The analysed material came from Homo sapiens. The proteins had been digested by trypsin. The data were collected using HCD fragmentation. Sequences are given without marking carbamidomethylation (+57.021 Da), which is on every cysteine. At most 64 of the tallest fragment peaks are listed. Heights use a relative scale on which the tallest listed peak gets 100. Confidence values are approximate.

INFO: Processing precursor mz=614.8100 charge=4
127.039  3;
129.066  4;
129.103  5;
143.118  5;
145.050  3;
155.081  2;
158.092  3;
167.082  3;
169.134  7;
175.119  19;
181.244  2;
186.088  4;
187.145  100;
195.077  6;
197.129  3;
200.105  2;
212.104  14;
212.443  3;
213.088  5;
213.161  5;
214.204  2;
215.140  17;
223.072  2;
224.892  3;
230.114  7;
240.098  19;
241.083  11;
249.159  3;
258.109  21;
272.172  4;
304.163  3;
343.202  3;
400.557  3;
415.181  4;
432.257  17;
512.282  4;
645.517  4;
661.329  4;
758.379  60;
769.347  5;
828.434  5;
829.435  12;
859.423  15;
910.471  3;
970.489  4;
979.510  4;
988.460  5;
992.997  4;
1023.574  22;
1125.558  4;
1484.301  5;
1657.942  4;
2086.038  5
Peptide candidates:
* TLQEPVARPSGASSSQTPNDKER as its M+1 isotope (confidence 0.50)
* TLQEPVARPSGASSSQ(deam)TPNDKER (confidence 0.40)
Deamidation and a 13C precursor both add about 1 Da.
Source protein: tRNA-uridine aminocarboxypropyltransferase 2 (DTWD2, Q8NBA8); Precursor neutral mass: 2455.211 Da (M+1 peak)
What each peak is (first sequence): 129.066: int(GA), 158.092: y_1-NH3, 175.119: y_1, 187.145: a_2, 197.129: b_2-H2O, 212.104: int(PN), 215.140: b_2, 230.114: int(QT), 240.098: int(QE-H2O), 258.109: int(QE), 304.163: y_2, 343.202: b_3, 432.257: y_3, 661.329: y_5, 758.379: y_6, 859.423: y_7